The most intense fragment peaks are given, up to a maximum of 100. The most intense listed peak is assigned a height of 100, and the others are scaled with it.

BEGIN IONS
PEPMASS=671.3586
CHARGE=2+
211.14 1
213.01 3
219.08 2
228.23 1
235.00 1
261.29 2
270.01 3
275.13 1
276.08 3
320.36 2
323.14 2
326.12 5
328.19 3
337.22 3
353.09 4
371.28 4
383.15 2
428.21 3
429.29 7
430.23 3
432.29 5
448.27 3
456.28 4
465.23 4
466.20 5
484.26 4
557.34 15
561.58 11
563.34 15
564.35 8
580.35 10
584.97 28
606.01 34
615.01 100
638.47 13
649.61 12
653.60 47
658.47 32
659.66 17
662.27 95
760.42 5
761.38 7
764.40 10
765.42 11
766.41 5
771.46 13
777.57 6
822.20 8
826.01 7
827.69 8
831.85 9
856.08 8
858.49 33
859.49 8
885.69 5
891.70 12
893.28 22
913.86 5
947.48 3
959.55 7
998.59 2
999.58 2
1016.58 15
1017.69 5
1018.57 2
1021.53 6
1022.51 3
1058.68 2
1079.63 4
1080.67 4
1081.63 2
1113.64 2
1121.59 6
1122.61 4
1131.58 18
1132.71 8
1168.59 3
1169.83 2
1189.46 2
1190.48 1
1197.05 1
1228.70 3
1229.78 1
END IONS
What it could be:
* LPDGTSLTQTFR(+6) (confident)
Mods: a heavy SILAC label on R12 | Molecular formula: C52[13C]6H94N16O20 | Precursor error: -0.4 ppm | Share of listed intensity explained: 54% | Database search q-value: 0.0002 | Protein: UBX domain-containing protein 1 (UBXN1, Q04323) | Species: Homo sapiens
Labelled peaks:
  615.01 y11^2
  662.27 precursor-H2O^2
  606.01 y11-H2O^2
  858.49 y7
  658.47 y5
  1131.58 y10
  659.66 y5 isotope
  1016.58 y9
  557.34 y4
  771.46 y6
  859.49 y7 isotope
  1132.71 y10 isotope
  959.55 y8
  429.29 y3
  1017.69 y9 isotope
  466.20 b5-H2O
  326.12 b3
  484.26 b5
  456.28 a5
  1228.70 y11
  328.19 y2
  383.15 b4
  998.59 y9-H2O
  1229.78 y11 isotope
  211.14 b2

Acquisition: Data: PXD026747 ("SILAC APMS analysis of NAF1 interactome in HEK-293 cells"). Species of origin: Homo sapiens. SILAC (light/medium/heavy) GFP-Trap IP, SDS-PAGE, ten gel slices, in-gel trypsin digestion, nanoLC on LTQ Orbitrap Elite, CID in ion trap. Recorded for this sample: strain: Flp-In T-REx 293; material: cells; time: 3 h induction. Peptides were generated by digestion with trypsin. Mass spectrometer: LTQ Orbitrap Elite. Fragment tolerance: 0.5 m/z.